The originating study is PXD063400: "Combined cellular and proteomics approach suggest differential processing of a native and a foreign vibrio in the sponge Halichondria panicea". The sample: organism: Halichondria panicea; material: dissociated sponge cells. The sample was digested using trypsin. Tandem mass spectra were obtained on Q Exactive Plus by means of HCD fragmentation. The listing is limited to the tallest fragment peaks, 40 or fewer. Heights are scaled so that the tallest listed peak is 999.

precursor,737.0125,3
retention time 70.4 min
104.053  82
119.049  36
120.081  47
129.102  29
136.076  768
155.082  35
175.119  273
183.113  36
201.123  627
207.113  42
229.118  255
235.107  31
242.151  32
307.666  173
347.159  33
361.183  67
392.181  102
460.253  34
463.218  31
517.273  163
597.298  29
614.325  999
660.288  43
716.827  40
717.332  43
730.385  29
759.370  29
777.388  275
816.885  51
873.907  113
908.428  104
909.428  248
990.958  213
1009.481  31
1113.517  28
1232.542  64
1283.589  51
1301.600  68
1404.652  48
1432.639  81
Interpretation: unknown
Precursor neutral mass: 2208.016 Da